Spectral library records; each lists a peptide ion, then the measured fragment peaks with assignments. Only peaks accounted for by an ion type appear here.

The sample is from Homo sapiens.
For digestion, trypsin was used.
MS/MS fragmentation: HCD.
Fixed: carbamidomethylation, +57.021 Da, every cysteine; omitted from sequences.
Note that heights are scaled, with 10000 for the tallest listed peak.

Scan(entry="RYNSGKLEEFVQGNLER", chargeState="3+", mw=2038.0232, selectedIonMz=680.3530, mz=np.array([120.082,175.120,215.141,243.136,259.092,304.164,372.179,401.225,406.165,410.231,417.247,434.218,474.753,521.252,530.269,531.293,539.275,578.273,588.315,603.803,612.809,653.340,662.344,674.351,674.681,698.362,699.349,706.369,716.374,726.372,815.443,819.455,930.486,948.496,962.513,1077.544,1091.556,1220.601,1333.696]), height=np.array([1180,1828,471,1009,497,620,513,2759,421,1932,462,808,1967,917,447,814,2177,3287,6959,624,2188,423,1623,1124,2580,755,1928,3526,10000,745,6725,1368,514,1230,4418,1024,2714,1907,588]), assignment=["imm. F","y1","internal LE-CO","internal LE","internal EE","y2","internal LEE","b7-H2O 2+","internal EEF","b7 2+","y3","b3","b8 2+","b4","b9-H2O 2+","y4","b9 2+","b5","y5","b10-H2O 2+","b10 2+","b11-H2O 2+","b11 2+","precursor-H2O 3+","precursor-NH3 3+","y6-H2O","y6-NH3","b6","y6","b12 2+","y7","b7","b8-H2O","b8","y8","b9","y9","y10","y11"])
Confidence in the match: very high, 99%

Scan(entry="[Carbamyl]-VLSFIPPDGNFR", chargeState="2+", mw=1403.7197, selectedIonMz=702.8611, mz=np.array([183.149,211.144,256.165,325.186,330.178,343.196,348.188,401.694,418.217,472.254,490.265,493.250,608.277,705.327,784.367,802.382,915.462,1062.536,1149.562]), height=np.array([229,335,1266,5161,362,981,215,1317,328,3547,596,1268,327,419,459,10000,1498,677,532]), assignment=["internal IP-CO","internal IP","b2","b3-H2O","internal LSF-H2O","b3","internal LSF","y7 2+","y3-H2O","b4-H2O","b4","y4","y5","y6","y7-H2O","y7","y8","y9","y10"])
Confidence in the match: high, 90%

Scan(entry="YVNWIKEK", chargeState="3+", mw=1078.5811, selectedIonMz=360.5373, mz=np.array([129.103,130.087,136.077,147.114,159.093,186.126,214.120,235.146,242.188,258.147,263.141,276.157,301.132,343.701,352.212,377.184,386.244,400.722,404.254,409.235,458.770,517.339,557.312,703.419,800.438,817.463]), height=np.array([1458,439,10000,684,1043,261,812,2556,248,756,296,844,536,221,428,304,368,592,1515,1335,1111,2329,275,2258,449,1213]), assignment=["y1-H2O","y1-NH3","imm. Y","y1","imm. W","internal VN-CO","internal VN","a2","internal IK","y2-H2O","b2","y2","internal NW","y5-NH3 2+","y5 2+","b3","y3-H2O","y6-NH3 2+","y3","y6 2+","y7 2+","y4","internal WIKE","y5","y6-NH3","y6"])
Confidence in the match: very high, 99%